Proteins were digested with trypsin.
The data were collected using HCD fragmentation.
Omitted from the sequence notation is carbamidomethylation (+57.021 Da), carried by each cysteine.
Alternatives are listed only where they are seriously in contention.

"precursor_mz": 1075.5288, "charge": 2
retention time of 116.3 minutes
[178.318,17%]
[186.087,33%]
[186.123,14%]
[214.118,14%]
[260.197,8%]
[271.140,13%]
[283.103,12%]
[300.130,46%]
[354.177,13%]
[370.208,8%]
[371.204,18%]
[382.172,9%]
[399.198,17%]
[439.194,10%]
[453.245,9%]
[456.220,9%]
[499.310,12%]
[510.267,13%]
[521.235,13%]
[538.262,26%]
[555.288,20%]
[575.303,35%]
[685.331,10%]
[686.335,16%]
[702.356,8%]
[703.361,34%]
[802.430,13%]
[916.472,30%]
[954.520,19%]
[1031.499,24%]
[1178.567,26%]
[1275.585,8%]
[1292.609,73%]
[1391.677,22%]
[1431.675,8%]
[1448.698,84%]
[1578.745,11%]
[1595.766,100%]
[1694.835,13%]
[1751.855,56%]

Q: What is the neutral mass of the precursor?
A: The calculation (m/z − 1.00728) × 2 returns 2149.043 Da.

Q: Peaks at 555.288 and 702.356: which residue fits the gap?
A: The step is 147.068; phenylalanine (F) has residue mass 147.068 and matches it.

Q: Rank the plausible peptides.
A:
* GQNVGVFGVNFDNVQGEELK (prob. 0.99)

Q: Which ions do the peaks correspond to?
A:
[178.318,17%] [unknown]
[186.087,33%] [b2]
[186.123,14%] [int NV-CO]
[214.118,14%] [int NV]
[260.197,8%] [y2]
[271.140,13%] [int NVG]
[283.103,12%] [b3-NH3]
[300.130,46%] [b3]
[354.177,13%] [unknown]
[370.208,8%] [int NVGV]
[371.204,18%] [a4]
[382.172,9%] [b4-NH3]
[399.198,17%] [b4]
[439.194,10%] [b5-NH3]
[453.245,9%] [unknown]
[456.220,9%] [b5]
[499.310,12%] [unknown]
[510.267,13%] [unknown]
[521.235,13%] [unknown]
[538.262,26%] [b6-NH3]
[555.288,20%] [b6]
[575.303,35%] [y5]
[685.331,10%] [b7-NH3]
[686.335,16%] [y6-NH3]
[702.356,8%] [b7]
[703.361,34%] [y6]
[802.430,13%] [y7]
[916.472,30%] [y8]
[954.520,19%] [unknown]
[1031.499,24%] [y9]
[1178.567,26%] [y10]
[1275.585,8%] [y11-NH3]
[1292.609,73%] [y11]
[1391.677,22%] [y12]
[1431.675,8%] [y13-NH3]
[1448.698,84%] [y13]
[1578.745,11%] [y14-NH3]
[1595.766,100%] [y14]
[1694.835,13%] [y15]
[1751.855,56%] [y16]

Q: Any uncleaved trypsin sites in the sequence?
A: Zero.

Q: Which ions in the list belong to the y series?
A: y2, y5, y6, y7, y8, y9, y10, y11, y12, y13, y14, y15 and y16.

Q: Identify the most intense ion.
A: That peak, m/z 1595.766, is y14: the last 14 residues (FGVNFDNVQGEELK), charge 1+.